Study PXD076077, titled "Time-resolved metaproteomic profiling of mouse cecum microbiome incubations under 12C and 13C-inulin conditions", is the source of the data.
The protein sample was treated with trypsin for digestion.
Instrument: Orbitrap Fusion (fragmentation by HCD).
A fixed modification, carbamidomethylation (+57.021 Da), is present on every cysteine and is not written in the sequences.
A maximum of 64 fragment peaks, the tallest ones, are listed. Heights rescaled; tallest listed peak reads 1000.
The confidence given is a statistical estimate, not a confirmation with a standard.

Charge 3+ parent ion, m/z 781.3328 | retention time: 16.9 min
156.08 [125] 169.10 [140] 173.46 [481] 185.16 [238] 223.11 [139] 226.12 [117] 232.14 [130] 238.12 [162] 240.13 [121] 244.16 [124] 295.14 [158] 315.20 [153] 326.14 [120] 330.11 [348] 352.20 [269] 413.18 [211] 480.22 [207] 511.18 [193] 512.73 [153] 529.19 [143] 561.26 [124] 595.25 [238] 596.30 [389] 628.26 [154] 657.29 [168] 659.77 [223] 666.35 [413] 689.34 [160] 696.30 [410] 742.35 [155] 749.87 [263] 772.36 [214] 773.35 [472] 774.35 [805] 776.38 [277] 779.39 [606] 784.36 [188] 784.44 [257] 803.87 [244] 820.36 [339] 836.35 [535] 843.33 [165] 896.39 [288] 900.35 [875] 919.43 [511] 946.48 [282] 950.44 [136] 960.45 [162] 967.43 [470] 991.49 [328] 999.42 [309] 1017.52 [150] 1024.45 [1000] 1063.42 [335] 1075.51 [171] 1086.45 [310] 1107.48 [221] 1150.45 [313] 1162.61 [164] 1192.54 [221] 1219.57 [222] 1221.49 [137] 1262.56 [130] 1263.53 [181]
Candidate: TLHPDNM[+15.9949]AAGPASYGMTDTM[+31.9898]GR
Confidence: 55%
Competing matches: TLHPDNM[+15.9949]AAGPASYGM[+31.9898]TDTMGR (30%)
Same sequence; the site is what is uncertain.
Observed mass: 2340.977 Da
Fragment annotation under the best match: 232.14 is y2 | 843.33 is y7 | 900.35 is y8 | 1063.42 is y9 | 1150.45 is y10 | 1221.49 is y11 | 659.77 is y12^2+ | 352.20 is b3 | 413.18 is b7^2+ | 896.39 is b8 | 967.43 is b9 | 1024.45 is b10 | 512.73 is b10^2+ | 561.26 is b11^2+ | 1192.54 is b12 | 960.45 is b10-64 | 226.12 is internal AGP